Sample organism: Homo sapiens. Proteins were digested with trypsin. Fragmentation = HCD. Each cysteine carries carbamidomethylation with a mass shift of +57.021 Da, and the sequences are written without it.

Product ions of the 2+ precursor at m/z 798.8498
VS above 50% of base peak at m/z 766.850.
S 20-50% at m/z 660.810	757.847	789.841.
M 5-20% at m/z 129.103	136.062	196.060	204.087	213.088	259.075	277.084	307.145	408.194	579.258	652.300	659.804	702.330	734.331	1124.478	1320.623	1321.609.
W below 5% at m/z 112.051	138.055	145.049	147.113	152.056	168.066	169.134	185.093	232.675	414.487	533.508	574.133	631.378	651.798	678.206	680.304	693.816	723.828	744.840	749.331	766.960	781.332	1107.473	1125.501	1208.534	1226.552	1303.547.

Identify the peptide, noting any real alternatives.
EM[Oxidation]PVCRQTGNTCK
How sure: very strong

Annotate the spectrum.
y1-H2O = 129.103 | y1 = 147.113 | b2-CH4SO = 213.088 | b2-H2O = 259.075 | b2 = 277.084 | y2 = 307.145 | y3 = 408.194 | y5 = 579.258 | y11-H2O²⁺ = 651.798 | y11-NH3²⁺ = 652.300 | y11²⁺ = 660.810 | y6 = 680.304 | y12-CH4SO²⁺ = 702.330 | y12²⁺ = 734.331 | prec-CH4SO²⁺ = 766.850 | prec-H2O²⁺ = 789.841 | y9-NH3 = 1107.473 | y9 = 1124.478 | y11 = 1320.623

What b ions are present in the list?
b2.

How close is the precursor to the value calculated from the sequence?
Theory gives m/z 798.8500; the error is then -0.2 ppm.